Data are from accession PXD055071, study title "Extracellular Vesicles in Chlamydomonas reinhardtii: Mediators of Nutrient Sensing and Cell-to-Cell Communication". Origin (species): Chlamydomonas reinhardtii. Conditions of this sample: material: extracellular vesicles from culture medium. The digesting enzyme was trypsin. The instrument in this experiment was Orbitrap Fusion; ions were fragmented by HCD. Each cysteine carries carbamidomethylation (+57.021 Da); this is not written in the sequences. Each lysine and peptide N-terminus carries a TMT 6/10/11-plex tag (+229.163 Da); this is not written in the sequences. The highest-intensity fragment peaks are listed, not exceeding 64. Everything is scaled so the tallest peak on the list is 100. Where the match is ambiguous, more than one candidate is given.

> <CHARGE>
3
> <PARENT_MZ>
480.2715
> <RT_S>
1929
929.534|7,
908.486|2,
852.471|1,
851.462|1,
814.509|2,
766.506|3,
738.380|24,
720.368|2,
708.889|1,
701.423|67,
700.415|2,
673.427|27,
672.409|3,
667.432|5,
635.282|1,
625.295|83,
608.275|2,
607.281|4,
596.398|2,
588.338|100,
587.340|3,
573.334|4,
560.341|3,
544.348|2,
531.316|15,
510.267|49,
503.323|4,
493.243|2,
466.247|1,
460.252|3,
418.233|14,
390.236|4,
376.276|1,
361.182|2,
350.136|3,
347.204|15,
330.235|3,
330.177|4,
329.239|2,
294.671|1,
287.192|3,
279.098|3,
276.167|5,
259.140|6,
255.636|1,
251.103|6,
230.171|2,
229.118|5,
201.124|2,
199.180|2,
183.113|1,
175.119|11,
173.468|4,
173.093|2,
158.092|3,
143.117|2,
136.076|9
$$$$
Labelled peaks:
| m/z | ion |
|---|---|
| 136.076 | imm(Y) |
| 158.092 | y(1)-NH3 |
| 173.093 | int. AT |
| 175.119 | y(1) |
| 201.124 | int. ID-CO |
| 229.118 | int. ID |
| 230.171 | tag ion |
| 251.103 | int. DY-CO |
| 255.636 | y(4)(2+) |
| 259.140 | y(2)-NH3 |
| 276.167 | y(2) |
| 279.098 | int. DY |
| 287.192 | b(1) |
| 330.177 | y(3)-NH3 |
| 347.204 | y(3) |
| 350.136 | int. DYA |
| 361.182 | y(6)-NH3(2+) |
| 390.236 | a(2) |
| 418.233 | b(2) |
| 493.243 | y(4)-NH3 |
| 503.323 | a(3) |
| 510.267 | y(4) |
| 531.316 | b(3) |
| 560.341 | a(4) |
| 588.338 | b(4) |
| 607.281 | y(5)-H2O |
| 608.275 | y(5)-NH3 |
| 625.295 | y(5) |
| 673.427 | a(5) |
| 701.423 | b(5) |
| 720.368 | y(6)-H2O |
| 738.380 | y(6) |
| 814.509 | b(6) |
| 851.462 | y(7) |
| 908.486 | y(8) |
| 929.534 | b(7) |
Putative peptide: GMLGLIDYATR, probability 99%
Modified residues: only the fixed ones | Chemical formula: C61[13C]4H108N15[15N]O18S | Theoretical neutral mass: 1437.7853 Da | Precursor mass error: +5.1 ppm | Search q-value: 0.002 | Precursor neutral mass: 1437.793 Da | Stretches of unproven order: none